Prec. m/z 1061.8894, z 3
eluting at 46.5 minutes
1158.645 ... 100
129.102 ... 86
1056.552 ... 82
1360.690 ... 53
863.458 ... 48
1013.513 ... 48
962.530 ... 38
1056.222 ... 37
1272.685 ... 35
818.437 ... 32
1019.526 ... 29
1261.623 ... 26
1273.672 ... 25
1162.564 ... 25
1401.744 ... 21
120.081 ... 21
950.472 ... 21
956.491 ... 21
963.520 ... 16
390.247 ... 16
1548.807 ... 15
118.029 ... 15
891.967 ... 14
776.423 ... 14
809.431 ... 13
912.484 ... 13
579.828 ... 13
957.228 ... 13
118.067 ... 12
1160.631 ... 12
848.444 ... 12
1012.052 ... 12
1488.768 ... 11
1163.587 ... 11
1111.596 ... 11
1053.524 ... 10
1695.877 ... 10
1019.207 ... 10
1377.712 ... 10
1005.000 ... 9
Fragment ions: 120.081 (imm. F) | 129.102 (y1-H2O) | 390.247 (y3) | 579.828 (y11^2) | 776.423 (y7) | 809.431 (b14-H2O^2) | 818.437 (b14^2) | 848.444 (y15^2) | 863.458 (y8) | 891.967 (b15^2) | 912.484 (y16^2) | 950.472 (b8) | 956.491 (b16^2) | 962.530 (y9) | 1005.000 (b17-NH3^2) | 1013.513 (b17^2) | 1053.524 (b18-NH3^2) | 1056.222 (precursor-NH3^3) | 1056.552 (precursor-NH3^3 iso1) | 1158.645 (y11) | 1162.564 (b10) | 1261.623 (b11) | 1272.685 (y12) | 1360.690 (b12) | 1401.744 (y13) | 1488.768 (b13) | 1548.807 (y14) | 1695.877 (y15)
ID: SLDAYLRMPDVVKFFENPVVSSAVESRK 90%
Formula: C143H227N37O43S
Monoisotopic mass: 3182.6434 Da
Intensity explained: 83%
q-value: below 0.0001
Stretches of unproven order: S1-M8, P9-D10, P18-V19, S22-E25, S26-K28

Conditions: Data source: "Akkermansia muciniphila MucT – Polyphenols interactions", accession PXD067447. The specimen is from Akkermansia muciniphila ATCC BAA-835. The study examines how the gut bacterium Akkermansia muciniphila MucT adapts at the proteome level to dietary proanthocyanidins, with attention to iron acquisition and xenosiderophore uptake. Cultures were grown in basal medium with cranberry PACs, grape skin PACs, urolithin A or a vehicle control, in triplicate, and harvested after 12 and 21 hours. Sample conditions: strain: MucT (ATCC BAA-835); material: cells; medium: basal medium; treatment: vehicle control; time: 21 h. Enzyme: trypsin. Acquisition details: instrument Orbitrap Exploris 480, fragmentation HCD.